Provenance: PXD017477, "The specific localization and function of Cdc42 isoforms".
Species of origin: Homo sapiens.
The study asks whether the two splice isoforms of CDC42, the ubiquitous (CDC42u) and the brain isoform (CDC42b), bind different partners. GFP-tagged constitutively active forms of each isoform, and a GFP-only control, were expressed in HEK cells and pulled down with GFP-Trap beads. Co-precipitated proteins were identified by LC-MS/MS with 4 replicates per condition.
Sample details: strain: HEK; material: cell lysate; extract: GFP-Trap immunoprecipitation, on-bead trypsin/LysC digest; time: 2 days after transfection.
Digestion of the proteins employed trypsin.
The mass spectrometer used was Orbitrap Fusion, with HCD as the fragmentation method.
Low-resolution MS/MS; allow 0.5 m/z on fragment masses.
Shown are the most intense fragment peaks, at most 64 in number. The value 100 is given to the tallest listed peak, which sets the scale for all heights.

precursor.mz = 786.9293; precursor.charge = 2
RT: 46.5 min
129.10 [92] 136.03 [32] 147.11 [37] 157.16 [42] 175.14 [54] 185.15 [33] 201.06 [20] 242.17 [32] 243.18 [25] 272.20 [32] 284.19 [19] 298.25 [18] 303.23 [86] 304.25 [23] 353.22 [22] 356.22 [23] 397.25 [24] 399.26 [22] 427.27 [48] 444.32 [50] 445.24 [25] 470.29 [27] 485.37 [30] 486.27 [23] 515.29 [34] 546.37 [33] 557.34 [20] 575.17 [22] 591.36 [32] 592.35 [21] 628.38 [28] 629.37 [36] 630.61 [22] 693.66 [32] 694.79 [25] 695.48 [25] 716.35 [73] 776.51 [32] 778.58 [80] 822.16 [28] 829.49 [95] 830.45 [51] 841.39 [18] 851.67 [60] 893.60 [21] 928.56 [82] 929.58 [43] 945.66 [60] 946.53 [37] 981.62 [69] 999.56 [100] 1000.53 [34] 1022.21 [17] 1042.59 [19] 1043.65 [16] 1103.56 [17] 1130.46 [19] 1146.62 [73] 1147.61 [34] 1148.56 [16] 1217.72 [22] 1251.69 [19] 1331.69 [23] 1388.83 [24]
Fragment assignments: 157.16 -> a2; 175.14 -> y1; 185.15 -> b2; 242.17 -> b3; 303.23 -> y2; 356.22 -> b4; 399.26 -> a5; 427.27 -> b5; 515.29 -> y4; 557.34 -> b6-NH3; 628.38 -> b7-NH3; 629.37 -> y5; 716.35 -> y6; 829.49 -> y7; 830.45 -> y7 13C; 928.56 -> y8; 929.58 -> y8 13C; 999.56 -> y9; 1000.53 -> y9 13C; 1146.62 -> y10; 1147.61 -> y10 13C; 1217.72 -> y11; 1331.69 -> y12; 1388.83 -> y13
Candidates:
#1 AIGNAFAVLSNPDKR | confident, 99%
Modifications: none; Error: +1.3 ppm; Matched intensity: 47%; Backbone bonds with an ion: 12 of 14; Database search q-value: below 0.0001; Neutral mass: 1571.844 Da; Residues the ladder does not order: A1-I2, P12-D13